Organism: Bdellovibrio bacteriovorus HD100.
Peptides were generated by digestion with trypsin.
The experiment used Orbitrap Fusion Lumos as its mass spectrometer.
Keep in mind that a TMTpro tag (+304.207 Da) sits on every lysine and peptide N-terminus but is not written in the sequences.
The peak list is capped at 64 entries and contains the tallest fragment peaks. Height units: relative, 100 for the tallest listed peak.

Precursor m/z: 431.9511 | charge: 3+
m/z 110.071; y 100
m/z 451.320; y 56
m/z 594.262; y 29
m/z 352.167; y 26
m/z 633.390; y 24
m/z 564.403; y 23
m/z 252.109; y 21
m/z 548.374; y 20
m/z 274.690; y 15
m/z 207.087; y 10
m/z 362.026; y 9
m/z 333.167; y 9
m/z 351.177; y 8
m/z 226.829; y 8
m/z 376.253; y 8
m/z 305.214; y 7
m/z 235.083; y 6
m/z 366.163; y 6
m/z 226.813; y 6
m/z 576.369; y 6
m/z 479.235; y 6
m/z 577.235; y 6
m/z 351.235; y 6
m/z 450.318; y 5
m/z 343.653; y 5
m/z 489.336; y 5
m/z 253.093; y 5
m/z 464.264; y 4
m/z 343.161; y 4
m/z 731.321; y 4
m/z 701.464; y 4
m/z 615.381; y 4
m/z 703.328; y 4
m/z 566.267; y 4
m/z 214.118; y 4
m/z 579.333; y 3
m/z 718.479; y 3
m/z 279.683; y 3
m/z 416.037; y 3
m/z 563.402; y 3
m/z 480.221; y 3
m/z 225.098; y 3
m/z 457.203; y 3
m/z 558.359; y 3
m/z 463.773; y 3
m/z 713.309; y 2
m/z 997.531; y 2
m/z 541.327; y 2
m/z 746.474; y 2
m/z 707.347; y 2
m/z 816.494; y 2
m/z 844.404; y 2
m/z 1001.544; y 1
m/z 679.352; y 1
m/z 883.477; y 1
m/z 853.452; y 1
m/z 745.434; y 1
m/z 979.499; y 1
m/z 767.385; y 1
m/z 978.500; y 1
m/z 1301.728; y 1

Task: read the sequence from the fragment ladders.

The 3+ precursor ion, m/z 431.9511, has neutral mass 1292.831 Da.

The y ladder begins at 19.018 (water plus a proton) and is read from the C-terminus:
y1 451.320: +432.302 = K(+304.21)
y2 548.374: +97.054 = P
y4 718.479: +170.105 = a mass that would fit A + V, or G + L/I
Last y -> MH+ (whole peptide): 575.36 = a gap of unknown composition

b ladder, starting at 1.007 for a proton, read from the N-terminus:
b1 376.253: +375.246 = A with the terminal +304.21
b2 489.336: +113.083 = L/I
b3 576.369: +87.033 = S
b4 633.390: +57.021 = G
b5 746.474: +113.084 = L/I
Last b ion to whole peptide (MH+, less water): 529.35 = a mass that would fit K(+304.21) + P

The matched peptide reads ALSGLPK and has a calculated mass of 1292.831 Da. Caveat: nothing in these steps tells L from I.

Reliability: secure, 99%
Matched peaks: 451.320 y1, 548.374 y2, 274.690 y2++, 718.479 y4, 376.253 b1, 489.336 b2, 576.369 b3, 633.390 b4, 746.474 b5, 558.359 b3-H2O, 615.381 b4-H2O, 305.214 intact tag